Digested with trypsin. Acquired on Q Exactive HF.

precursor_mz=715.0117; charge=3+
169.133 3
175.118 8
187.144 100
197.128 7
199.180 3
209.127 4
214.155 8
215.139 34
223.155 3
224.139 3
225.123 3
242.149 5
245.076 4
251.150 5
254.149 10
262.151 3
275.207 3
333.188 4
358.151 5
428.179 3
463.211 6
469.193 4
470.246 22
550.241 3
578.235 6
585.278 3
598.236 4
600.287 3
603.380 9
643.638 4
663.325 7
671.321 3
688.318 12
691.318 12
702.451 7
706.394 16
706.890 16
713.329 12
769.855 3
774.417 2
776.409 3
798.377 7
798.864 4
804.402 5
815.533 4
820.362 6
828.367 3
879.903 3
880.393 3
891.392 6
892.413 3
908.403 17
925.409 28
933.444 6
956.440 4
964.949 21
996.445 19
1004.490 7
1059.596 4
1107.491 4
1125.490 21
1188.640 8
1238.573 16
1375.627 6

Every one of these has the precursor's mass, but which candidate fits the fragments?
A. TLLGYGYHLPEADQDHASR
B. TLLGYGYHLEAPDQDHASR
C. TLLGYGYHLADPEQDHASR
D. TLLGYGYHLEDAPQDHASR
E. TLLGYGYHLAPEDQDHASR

TLLGYGYHLEAPDQDHASR (B). Totals of matched b and y ions: 17 for A, 19 for B, 16 for C, 17 for D and 17 for E.

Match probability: 0.99
Annotated peaks: y1 (175.118) | a2 (187.144) | b2-H2O (197.128) | b2 (215.139) | internal-HL-CO (223.155) | internal-HL (251.150) | y2 (262.151) | y3 (333.188) | internal-GYH (358.151) | y8++ (463.211) | y4 (470.246) | y5 (585.278) | y17+++ (643.638) | y12++ (688.318) | y6 (713.329) | y13++ (769.855) | y7 (828.367) | y15++ (879.903) | y16++ (908.403) | y8 (925.409) | y17-NH3++ (956.440) | y17++ (964.949) | y9 (996.445) | y10-H2O (1107.491) | y10 (1125.490) | y11 (1238.573) | y12 (1375.627)
Looks chimeric with: QLEDELVSLQKK (2+), giving b2 (242.149) | y2 (275.207) | y5 (603.380) | y6 (702.451) | y7 (815.533) | y9 (1059.596) | y10 (1188.640)